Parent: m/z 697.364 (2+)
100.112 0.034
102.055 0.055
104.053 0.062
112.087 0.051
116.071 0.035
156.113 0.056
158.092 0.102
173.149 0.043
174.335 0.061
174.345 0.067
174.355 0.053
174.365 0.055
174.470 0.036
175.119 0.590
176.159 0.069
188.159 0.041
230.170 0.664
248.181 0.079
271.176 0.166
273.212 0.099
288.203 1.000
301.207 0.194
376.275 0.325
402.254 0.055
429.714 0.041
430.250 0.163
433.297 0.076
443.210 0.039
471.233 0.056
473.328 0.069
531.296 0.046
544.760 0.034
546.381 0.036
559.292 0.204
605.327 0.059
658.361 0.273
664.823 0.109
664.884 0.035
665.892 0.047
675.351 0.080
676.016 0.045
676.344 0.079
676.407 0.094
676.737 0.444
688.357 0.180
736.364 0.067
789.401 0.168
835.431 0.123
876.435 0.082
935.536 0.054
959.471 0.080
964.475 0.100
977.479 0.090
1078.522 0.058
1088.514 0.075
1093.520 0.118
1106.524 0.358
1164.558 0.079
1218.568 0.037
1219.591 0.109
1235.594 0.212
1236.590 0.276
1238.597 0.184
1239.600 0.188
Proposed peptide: [TMT6plex]-AEEVMSTELR (high, 99%)
Molecular formula: C55[13C]4H101N14[15N]O21S | Monoisotopic mass: 1392.7122 Da | Matched intensity: 61% | Bond coverage: 9 of 9 | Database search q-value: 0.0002 | Residues whose order the peaks leave open: none
Peaks accounted for:
100.112 0.034 "n/a"
102.055 0.055 "Imm-E"
104.053 0.062 "Imm-M"
112.087 0.051 "Imm-R-NH3"
116.071 0.035 "n/a"
156.113 0.056 "n/a"
158.092 0.102 "y1-NH3"
173.149 0.043 "n/a"
174.335 0.061 "n/a"
174.345 0.067 "n/a"
174.355 0.053 "n/a"
174.365 0.055 "n/a"
174.470 0.036 "n/a"
175.119 0.590 "y1"
176.159 0.069 "n/a"
188.159 0.041 "n/a"
230.170 0.664 "intact tag"
248.181 0.079 "n/a"
271.176 0.166 "y2-NH3"
273.212 0.099 "a1"
288.203 1.000 "y2"
301.207 0.194 "b1"
376.275 0.325 "n/a"
402.254 0.055 "a2"
429.714 0.041 "n/a"
430.250 0.163 "b2"
433.297 0.076 "n/a"
443.210 0.039 "n/a"
471.233 0.056 "n/a"
473.328 0.069 "n/a"
531.296 0.046 "a3"
544.760 0.034 "n/a"
546.381 0.036 "n/a"
559.292 0.204 "b3"
605.327 0.059 "y5"
658.361 0.273 "b4"
664.823 0.109 "n/a"
664.884 0.035 "n/a"
665.892 0.047 "n/a"
675.351 0.080 "n/a"
676.016 0.045 "n/a"
676.344 0.079 "n/a"
676.407 0.094 "n/a"
676.737 0.444 "n/a"
688.357 0.180 "p-H2O²⁺"
736.364 0.067 "y6"
789.401 0.168 "b5"
835.431 0.123 "y7"
876.435 0.082 "b6"
935.536 0.054 "n/a"
959.471 0.080 "b7-H2O"
964.475 0.100 "y8"
977.479 0.090 "b7"
1078.522 0.058 "a8"
1088.514 0.075 "b8-H2O"
1093.520 0.118 "y9"
1106.524 0.358 "b8"
1164.558 0.079 "n/a"
1218.568 0.037 "n/a"
1219.591 0.109 "n/a"
1235.594 0.212 "n/a"
1236.590 0.276 "n/a"
1238.597 0.184 "n/a"
1239.600 0.188 "n/a"

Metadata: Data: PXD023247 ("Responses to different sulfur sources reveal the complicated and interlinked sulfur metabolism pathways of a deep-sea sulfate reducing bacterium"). The biological source of the sample is Oceanidesulfovibrio marinus. Sample conditions: run type: fraction series; strain: CS1; material: cells. The proteins were cleaved with trypsin. Recorded with HCD fragmentation (instrument: Q Exactive Plus).